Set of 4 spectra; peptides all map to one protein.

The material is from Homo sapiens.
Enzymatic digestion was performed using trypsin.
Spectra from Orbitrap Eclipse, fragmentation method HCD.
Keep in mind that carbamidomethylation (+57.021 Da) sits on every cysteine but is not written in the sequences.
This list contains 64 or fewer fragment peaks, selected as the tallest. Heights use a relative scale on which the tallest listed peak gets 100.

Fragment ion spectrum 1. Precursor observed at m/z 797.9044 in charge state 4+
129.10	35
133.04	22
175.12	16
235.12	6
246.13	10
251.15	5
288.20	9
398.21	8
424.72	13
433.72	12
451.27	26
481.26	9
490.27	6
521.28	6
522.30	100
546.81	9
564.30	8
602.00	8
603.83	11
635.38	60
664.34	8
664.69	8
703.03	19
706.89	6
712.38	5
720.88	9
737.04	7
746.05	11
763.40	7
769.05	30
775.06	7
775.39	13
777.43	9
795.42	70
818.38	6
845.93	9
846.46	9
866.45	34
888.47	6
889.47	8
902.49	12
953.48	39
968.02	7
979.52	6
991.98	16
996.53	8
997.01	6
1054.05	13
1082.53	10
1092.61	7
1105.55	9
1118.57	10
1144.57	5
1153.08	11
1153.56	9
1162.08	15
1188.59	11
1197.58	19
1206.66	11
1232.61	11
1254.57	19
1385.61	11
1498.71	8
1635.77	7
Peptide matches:
  N(deam)SKPVHTTILNPHIHLMGDESACIAYIR (highly likely, 90%)
Peak identities:
129.10	35	unknown
133.04	22	Imm-C(cam)
175.12	16	y(1)
235.12	6	unknown
246.13	10	unknown
251.15	5	int HI
288.20	9	y(2)
398.21	8	y(6)++
424.72	13	b(8)-H2O++
433.72	12	b(8)++
451.27	26	y(3)
481.26	9	b(9)-H2O++
490.27	6	b(9)++
521.28	6	unknown
522.30	100	y(4)
546.81	9	b(10)++
564.30	8	b(15)+++
602.00	8	b(16)+++
603.83	11	b(11)++
635.38	60	y(5)
664.34	8	b(6)
664.69	8	b(18)+++
703.03	19	b(19)+++
706.89	6	unknown
712.38	5	b(13)-NH3++
720.88	9	b(13)++
737.04	7	unknown
746.05	11	b(20)+++
763.40	7	unknown
769.05	30	unknown
775.06	7	b(21)+++
775.39	13	b(21)+++ 13C
777.43	9	b(14)++
795.42	70	y(6)
818.38	6	y(14)++
845.93	9	unknown
846.46	9	unknown
866.45	34	b(8)
888.47	6	unknown
889.47	8	unknown
902.49	12	b(16)++
953.48	39	y(8)
968.02	7	b(17)++
979.52	6	b(9)
991.98	16	y(17)++
996.53	8	b(18)++
997.01	6	unknown
1054.05	13	b(19)++
1082.53	10	y(9)
1092.61	7	b(10)
1105.55	9	y(19)++
1118.57	10	b(20)++
1144.57	5	unknown
1153.08	11	b(21)-H2O++
1153.56	9	b(21)-NH3++
1162.08	15	b(21)++
1188.59	11	b(22)-H2O++
1197.58	19	b(22)++
1206.66	11	b(11)
1232.61	11	unknown
1254.57	19	y(11)
1385.61	11	y(12)
1498.71	8	y(13)
1635.77	7	y(14)

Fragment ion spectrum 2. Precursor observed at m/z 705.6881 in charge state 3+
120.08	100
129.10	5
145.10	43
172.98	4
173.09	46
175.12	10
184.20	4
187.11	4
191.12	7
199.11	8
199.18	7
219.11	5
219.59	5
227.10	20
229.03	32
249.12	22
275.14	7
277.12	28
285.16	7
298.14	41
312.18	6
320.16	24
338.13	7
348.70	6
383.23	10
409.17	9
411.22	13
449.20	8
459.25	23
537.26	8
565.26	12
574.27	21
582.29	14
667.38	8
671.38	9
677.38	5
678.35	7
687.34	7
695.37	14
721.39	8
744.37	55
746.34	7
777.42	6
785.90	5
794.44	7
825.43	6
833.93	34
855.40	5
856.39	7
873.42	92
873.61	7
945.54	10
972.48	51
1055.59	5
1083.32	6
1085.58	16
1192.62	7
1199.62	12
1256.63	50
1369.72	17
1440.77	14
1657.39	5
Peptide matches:
  TAFEPEALGNLVEGLDFHR (almost certain, 99%)
Peak identities:
120.08	100	Imm-F
129.10	5	unknown
145.10	43	a(2)
172.98	4	unknown
173.09	46	b(2)
175.12	10	y(1)
184.20	4	unknown
187.11	4	unknown
191.12	7	int AF-CO
199.11	8	int EP-CO
199.18	7	unknown
219.11	5	int AF
219.59	5	unknown
227.10	20	int EP
229.03	32	unknown
249.12	22	int FE-CO
275.14	7	unknown
277.12	28	int FE
285.16	7	int LGN
298.14	41	int PEA
312.18	6	y(2)
320.16	24	b(3)
338.13	7	unknown
348.70	6	unknown
383.23	10	unknown
409.17	9	unknown
411.22	13	int PEAL
449.20	8	b(4)
459.25	23	y(3)
537.26	8	unknown
565.26	12	unknown
574.27	21	y(4)
582.29	14	int PEALGN
667.38	8	unknown
671.38	9	unknown
677.38	5	unknown
678.35	7	unknown
687.34	7	unknown
695.37	14	unknown
721.39	8	unknown
744.37	55	y(6)
746.34	7	b(7)
777.42	6	unknown
785.90	5	unknown
794.44	7	unknown
825.43	6	y(15)-NH3++
833.93	34	y(15)++
855.40	5	y(7)-H2O
856.39	7	y(7)-NH3
873.42	92	y(7)
873.61	7	unknown
945.54	10	unknown
972.48	51	y(8)
1055.59	5	unknown
1083.32	6	unknown
1085.58	16	y(9)
1192.62	7	unknown
1199.62	12	y(10)
1256.63	50	y(11)
1369.72	17	y(12)
1440.77	14	y(13)
1657.39	5	unknown

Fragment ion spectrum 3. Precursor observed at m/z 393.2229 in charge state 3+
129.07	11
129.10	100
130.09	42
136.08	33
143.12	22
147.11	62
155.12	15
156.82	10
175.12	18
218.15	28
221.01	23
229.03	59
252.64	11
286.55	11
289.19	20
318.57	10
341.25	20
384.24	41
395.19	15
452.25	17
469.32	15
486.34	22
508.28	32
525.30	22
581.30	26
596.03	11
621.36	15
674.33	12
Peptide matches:
  KVLAGQEYAAK (almost certain, 99%)
Peak identities:
129.07	11	unknown
129.10	100	y(1)-H2O
130.09	42	y(1)-NH3
136.08	33	Imm-Y
143.12	22	unknown
147.11	62	y(1)
155.12	15	unknown
156.82	10	unknown
175.12	18	unknown
218.15	28	y(2)
221.01	23	unknown
229.03	59	unknown
252.64	11	unknown
286.55	11	unknown
289.19	20	y(3)
318.57	10	unknown
341.25	20	b(3)
384.24	41	unknown
395.19	15	unknown
452.25	17	y(4)
469.32	15	b(5)
486.34	22	unknown
508.28	32	unknown
525.30	22	unknown
581.30	26	y(5)
596.03	11	unknown
621.36	15	unknown
674.33	12	unknown

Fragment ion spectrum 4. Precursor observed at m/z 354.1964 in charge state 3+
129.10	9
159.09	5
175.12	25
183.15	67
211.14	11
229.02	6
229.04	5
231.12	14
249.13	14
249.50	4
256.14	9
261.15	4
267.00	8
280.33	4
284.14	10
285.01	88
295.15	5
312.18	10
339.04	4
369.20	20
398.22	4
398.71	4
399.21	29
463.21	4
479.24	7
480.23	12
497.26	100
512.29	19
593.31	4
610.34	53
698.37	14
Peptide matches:
  KHPWISHR (almost certain, 99%)
Peak identities:
129.10	9	unknown
159.09	5	Imm-W
175.12	25	y(1)
183.15	67	unknown
211.14	11	unknown
229.02	6	unknown
229.04	5	unknown
231.12	14	unknown
249.13	14	b(2)-NH3
249.50	4	unknown
256.14	9	unknown
261.15	4	unknown
267.00	8	unknown
280.33	4	unknown
284.14	10	unknown
285.01	88	unknown
295.15	5	y(2)-NH3
312.18	10	y(2)
339.04	4	unknown
369.20	20	unknown
398.22	4	y(6)++
398.71	4	unknown
399.21	29	y(3)
463.21	4	unknown
479.24	7	unknown
480.23	12	unknown
497.26	100	unknown
512.29	19	y(4)
593.31	4	unknown
610.34	53	unknown
698.37	14	y(5)

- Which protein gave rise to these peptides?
  Calcium/calmodulin-dependent protein kinase type II subunit alpha (CAMK2A, Q9UQM7).

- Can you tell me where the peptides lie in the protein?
  KVLAGQEYAAK (32-42), KHPWISHR (267-274), TAFEPEALGNLVEGLDFHR (378-396), NSKPVHTTILNPHIHLMGDESACIAYIR (406-433).

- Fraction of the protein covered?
  66 of its 478 residues (14%).